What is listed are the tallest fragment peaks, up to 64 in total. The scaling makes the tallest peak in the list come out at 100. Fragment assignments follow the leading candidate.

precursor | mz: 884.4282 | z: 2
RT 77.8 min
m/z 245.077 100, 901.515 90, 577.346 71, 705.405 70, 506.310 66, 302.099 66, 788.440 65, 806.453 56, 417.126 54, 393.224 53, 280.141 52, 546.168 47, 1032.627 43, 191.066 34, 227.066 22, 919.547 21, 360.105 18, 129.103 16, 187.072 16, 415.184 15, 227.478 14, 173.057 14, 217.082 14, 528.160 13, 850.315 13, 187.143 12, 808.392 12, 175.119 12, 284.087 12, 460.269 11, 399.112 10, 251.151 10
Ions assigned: y2 +DG at 191.066, b3 +AAH at 280.141, b4 +L at 393.224, b5 +L at 506.310, b6 +A at 577.346, b7 +Q at 705.405, b8 +T at 806.453, b9 +I at 919.547, b9^2+ at 460.269, b10 +L at 1032.627, y2-H2O at 173.057, y3-H2O at 302.099, y4-H2O at 417.126, y5-H2O at 546.168, b8-H2O at 788.440, int. GE at 187.072, int. ED-CO at 217.082, int. ED-H2O at 227.066, int. ED at 245.077, int. HL at 251.151, int. DED at 360.105, int. LDGE at 415.184
Match: AAHLLAQTILDGEDEDG
Confidence: near certain, 99%
Also possible: nothing close
Modified residues: none | Chemical formula: C74H118N20O30 | Monoisotopic mass: 1766.8323 Da | Precursor error: +5.4 ppm | Bonds covered: 9 of 16 | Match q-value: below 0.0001 | From protein: Regulatory protein, IclR (Pden_1070, A1B0Y5) | Precursor neutral mass: 1766.842 Da

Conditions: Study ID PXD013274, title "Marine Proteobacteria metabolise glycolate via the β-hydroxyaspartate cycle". Organism: Paracoccus denitrificans PD1222. Mid-exponential cells in minimal medium with succinate or glycolate; SDS lysis with heat and sonication, TCEP reduction, iodoacetamide alkylation, SP3 cleanup, trypsin digestion, C18 desalting; LC-MS/MS on Q Exactive. Sample details: strain: PD1222; material: cells; time: mid-exponential phase; extract: SDS lysate, tryptic peptides (SP3). Digestion was done with trypsin. Acquired on Q Exactive.